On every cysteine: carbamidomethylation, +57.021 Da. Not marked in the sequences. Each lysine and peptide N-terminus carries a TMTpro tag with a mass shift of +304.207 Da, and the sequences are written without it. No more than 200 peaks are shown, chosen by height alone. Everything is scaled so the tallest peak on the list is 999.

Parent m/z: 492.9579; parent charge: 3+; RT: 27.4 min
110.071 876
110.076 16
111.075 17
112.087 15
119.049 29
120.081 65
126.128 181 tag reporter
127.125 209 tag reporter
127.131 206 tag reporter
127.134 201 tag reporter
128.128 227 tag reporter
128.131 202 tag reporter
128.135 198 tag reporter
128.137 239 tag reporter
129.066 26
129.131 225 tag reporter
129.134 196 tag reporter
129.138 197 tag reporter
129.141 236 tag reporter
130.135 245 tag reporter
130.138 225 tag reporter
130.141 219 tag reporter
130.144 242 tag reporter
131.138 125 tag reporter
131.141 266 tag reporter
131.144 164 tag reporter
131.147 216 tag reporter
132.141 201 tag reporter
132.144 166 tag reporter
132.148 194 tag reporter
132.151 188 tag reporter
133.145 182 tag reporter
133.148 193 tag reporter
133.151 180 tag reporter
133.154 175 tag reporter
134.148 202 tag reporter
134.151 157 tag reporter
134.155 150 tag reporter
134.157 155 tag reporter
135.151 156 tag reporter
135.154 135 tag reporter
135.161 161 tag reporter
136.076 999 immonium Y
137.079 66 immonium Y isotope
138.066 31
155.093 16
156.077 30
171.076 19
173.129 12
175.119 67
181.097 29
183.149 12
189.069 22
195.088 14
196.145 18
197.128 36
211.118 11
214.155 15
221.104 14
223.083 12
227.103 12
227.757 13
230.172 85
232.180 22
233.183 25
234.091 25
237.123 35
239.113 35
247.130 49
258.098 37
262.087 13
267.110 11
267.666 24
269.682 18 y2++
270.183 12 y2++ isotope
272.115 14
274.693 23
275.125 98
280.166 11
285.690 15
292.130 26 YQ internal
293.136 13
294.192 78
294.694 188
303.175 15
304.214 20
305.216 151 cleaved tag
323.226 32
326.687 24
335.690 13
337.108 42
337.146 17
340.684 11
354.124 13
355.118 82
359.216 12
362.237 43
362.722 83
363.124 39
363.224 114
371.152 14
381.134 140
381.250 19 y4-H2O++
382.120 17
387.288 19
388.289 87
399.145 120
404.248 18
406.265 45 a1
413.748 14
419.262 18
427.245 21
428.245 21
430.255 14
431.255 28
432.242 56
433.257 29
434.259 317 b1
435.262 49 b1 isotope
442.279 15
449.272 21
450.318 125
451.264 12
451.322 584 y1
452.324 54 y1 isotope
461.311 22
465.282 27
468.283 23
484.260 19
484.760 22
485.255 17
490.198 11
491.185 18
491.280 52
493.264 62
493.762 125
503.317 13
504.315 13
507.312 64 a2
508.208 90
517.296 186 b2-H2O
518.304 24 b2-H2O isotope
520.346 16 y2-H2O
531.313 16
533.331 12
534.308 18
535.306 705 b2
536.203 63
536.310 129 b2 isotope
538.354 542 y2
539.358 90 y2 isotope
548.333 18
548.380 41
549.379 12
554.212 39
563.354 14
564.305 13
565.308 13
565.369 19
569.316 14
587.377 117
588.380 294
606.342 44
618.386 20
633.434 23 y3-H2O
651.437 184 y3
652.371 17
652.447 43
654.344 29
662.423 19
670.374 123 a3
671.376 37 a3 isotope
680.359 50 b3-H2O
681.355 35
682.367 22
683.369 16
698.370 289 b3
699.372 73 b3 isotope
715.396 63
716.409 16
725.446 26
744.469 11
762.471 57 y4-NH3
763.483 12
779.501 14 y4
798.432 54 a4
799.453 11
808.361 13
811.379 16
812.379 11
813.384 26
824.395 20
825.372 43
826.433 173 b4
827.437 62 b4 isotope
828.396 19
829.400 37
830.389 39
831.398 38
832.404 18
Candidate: ETYQLSK - probable
Chemical formula: C54[13C]14H111N11[15N]4O20 | Error: +2.6 ppm | Bond coverage: 6 of 6 | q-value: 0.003 | Source protein: WD repeat and coiled-coil-containing protein (WDCP, Q9H6R7) | Position in protein: 553-559 | Protein's organism: Homo sapiens | Observed mass: 1475.852 Da | Stretches of unproven order: none

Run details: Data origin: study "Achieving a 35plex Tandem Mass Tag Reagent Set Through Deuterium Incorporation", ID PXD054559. The biological material was derived from Homo sapiens. The sample: material: cells. The proteins had been digested by trypsin. Fragmentation was carried out by HCD.